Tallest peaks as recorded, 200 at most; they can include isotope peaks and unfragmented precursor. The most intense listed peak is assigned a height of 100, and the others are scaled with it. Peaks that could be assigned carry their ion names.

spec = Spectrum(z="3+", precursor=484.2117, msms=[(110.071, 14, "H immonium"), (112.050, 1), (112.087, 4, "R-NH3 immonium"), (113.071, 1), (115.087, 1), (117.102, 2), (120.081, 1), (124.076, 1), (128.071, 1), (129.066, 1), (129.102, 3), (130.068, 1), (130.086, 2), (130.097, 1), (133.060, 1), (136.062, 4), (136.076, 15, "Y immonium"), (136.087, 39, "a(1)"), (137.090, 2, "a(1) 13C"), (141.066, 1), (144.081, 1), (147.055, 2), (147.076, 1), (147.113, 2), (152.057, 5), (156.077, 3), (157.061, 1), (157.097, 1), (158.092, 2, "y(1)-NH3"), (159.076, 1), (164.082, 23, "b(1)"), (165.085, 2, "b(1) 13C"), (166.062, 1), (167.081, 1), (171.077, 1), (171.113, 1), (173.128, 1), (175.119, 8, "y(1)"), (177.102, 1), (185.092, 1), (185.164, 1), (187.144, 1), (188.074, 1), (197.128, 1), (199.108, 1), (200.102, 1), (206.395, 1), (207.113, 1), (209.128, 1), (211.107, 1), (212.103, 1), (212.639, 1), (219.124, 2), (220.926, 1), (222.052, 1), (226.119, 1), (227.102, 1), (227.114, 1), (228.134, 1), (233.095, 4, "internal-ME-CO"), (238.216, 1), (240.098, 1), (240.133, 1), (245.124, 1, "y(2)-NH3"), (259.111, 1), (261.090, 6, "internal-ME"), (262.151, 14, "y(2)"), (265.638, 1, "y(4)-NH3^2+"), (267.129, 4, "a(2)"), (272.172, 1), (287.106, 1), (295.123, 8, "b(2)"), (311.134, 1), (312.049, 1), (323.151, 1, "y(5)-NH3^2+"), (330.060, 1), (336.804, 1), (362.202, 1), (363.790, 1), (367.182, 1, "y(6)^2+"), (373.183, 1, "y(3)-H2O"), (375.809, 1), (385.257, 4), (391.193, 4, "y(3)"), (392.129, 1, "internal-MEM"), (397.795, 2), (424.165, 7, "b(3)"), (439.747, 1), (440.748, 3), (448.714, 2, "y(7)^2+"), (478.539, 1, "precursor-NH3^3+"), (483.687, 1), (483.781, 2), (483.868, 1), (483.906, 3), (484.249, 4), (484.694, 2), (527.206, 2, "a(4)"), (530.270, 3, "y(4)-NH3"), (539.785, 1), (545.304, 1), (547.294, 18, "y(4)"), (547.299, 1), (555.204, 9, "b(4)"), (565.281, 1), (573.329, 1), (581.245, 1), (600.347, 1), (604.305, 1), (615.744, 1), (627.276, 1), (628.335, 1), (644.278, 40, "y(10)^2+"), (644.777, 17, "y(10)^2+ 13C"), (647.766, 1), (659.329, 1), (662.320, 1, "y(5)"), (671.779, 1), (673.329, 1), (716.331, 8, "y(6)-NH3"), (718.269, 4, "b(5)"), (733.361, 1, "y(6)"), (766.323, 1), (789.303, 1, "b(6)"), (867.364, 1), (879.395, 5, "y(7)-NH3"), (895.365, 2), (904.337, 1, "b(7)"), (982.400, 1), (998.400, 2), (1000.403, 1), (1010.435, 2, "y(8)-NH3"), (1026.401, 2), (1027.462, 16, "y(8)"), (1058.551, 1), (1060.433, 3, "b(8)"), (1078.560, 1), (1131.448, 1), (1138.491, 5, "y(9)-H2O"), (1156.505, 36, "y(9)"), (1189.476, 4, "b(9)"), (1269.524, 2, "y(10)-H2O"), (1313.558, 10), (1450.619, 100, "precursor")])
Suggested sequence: [Delta:H(2)C(2)]-HMEMYADRESR [85%]
Mods: an acetaldehyde adduct on the N-terminus | Calculated mass: 1449.6129 Da | Precursor error: +0.2 ppm | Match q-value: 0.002 | Protein match: Acetyl-CoA carboxylase 1 (ACACA, Q13085) | Location: 2104-2114

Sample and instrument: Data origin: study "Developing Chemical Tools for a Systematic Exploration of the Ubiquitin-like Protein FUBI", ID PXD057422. The sample was prepared from Homo sapiens. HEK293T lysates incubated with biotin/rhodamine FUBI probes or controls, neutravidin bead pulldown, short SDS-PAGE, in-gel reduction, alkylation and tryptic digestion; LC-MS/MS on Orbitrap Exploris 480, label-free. Sample conditions: strain: HEK293T; material: cell lysate pulldown; extract: neutravidin affinity pulldown. The digesting enzyme was trypsin. Source instrument: Orbitrap Exploris 480. These are deconvoluted peaks, so an ion of higher charge, the precursor included, can appear at its 1+ m/z.